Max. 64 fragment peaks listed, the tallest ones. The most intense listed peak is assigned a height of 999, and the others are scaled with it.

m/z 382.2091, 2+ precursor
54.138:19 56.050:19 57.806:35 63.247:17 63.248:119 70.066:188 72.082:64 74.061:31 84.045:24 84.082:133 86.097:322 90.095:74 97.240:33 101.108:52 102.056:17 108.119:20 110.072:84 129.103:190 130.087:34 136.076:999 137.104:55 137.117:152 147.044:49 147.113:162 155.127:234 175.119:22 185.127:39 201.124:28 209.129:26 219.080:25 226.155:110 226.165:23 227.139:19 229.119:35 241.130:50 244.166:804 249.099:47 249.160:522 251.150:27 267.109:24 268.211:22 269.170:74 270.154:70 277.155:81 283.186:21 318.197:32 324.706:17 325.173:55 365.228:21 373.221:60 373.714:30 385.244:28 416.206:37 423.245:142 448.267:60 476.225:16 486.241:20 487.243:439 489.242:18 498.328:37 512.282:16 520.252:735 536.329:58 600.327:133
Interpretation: (+26.02)-GAPGGPGPK
Reliability: fairly confident
Theoretical neutral mass: 762.4024 Da | Share of listed intensity explained: 35%
Matched peaks:
a1+: 56.050
immonium P: 70.066
b1+: 84.045
immonium K-NH3: 84.082
immonium K: 101.108
y1-H2O+: 129.103
y1-NH3+: 130.087
y1+: 147.113
y2-H2O+: 226.155
y2-NH3+: 227.139
y2+: 244.166
y6+: 512.282
b7+: 520.252

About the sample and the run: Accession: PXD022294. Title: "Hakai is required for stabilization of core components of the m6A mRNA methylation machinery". The origin of the sample is Drosophila melanogaster. Sample details: strain: S2R+; material: cells; silac mix: Hakai knockdown (heavy) vs lacZ control knockdown (light), forward. The proteins were cleaved with trypsin. Instrument: Q Exactive Plus (fragmentation by HCD).